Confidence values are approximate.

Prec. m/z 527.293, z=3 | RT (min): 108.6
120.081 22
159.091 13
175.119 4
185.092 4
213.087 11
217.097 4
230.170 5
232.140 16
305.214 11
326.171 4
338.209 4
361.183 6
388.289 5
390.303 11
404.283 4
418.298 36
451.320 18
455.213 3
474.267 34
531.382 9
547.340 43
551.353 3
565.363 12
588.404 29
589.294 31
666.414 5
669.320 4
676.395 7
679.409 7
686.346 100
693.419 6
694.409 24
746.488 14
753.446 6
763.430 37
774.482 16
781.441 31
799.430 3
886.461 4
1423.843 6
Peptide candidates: {"[TMTpro]-IEFSLPDLEGR": "99%"}
Modified residues: a TMTpro tag on the N-terminus; Formula: C65[13C]7H115N15[15N]2O22; Theoretical neutral mass: 1578.8578 Da; Explained intensity: 74%; Bonds covered: 10 of 10; Source protein: 26S proteasome regulatory subunit 7 (Psmc2, P46471); Position in protein: 341-351; Species: Mus musculus; Order not shown by the fragments: none
Interpreted peaks:
- 175.119: y1
- 232.140: y2
- 361.183: y3
- 474.267: y4
- 589.294: y5
- 686.346: y6
- 799.430: y7
- 886.461: y8
- 418.298: b1
- 547.340: b2
- 694.409: b3
- 781.441: b4
- 669.320: y6-NH3
- 676.395: b3-H2O
- 763.430: b4-H2O
- 390.303: a1
- 666.414: a3
- 753.446: a4
- 185.092: internal-PD-CO
- 213.087: internal-PD
- 326.171: internal-LPD
- 455.213: internal-PDLE
- 120.081: immonium F
- 305.214: intact tag

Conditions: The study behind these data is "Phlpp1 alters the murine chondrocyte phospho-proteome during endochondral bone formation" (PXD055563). The sample analysed here came from Mus musculus. The sample: material: chondrocytes; extract: total protein (unenriched); fraction: 05. Protease used: trypsin. The spectra were recorded on Orbitrap Fusion Lumos.